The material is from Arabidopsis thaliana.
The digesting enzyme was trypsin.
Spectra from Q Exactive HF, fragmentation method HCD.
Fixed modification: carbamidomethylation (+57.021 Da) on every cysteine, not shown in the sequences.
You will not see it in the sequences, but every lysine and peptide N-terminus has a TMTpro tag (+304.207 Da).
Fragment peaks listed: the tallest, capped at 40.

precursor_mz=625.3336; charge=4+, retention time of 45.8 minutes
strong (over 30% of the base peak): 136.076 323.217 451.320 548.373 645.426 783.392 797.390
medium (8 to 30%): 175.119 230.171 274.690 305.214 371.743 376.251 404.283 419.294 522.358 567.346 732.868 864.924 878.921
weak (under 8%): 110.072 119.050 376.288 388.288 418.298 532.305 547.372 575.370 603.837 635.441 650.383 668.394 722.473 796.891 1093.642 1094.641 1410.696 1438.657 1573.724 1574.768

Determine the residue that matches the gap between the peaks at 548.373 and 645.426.
The residue mass of proline (P) is 97.053, which matches the gap of 97.053.

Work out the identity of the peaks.
* 451.320 = y1 +K
* 548.373 = y2 +P
* 274.690 = y2(2+)
* 645.426 = y3 +P
* 323.217 = y3(2+)
* 371.743 = y4(2+) +P
* 404.283 = b1 +V
* 567.346 = b2 +Y
* 668.394 = b3 +T
* 732.868 = b10(2+)
* 797.390 = b11(2+) +E
* 878.921 = b12(2+) +Y
* 650.383 = b3-18
* 376.288 = a1
* 136.076 = imm. Y
* 305.214 = whole tag

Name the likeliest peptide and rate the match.
VYTSSTSYRDEYPPPK
ID confidence: 99%

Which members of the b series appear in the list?
b1, b2, b3, b10, b11 and b12.

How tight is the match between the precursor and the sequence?
Theory gives m/z 625.3319; the error is then +2.7 ppm.

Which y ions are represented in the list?
y1, y2, y3 and y4.

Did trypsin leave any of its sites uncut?
Yes: after R9 (1 in all).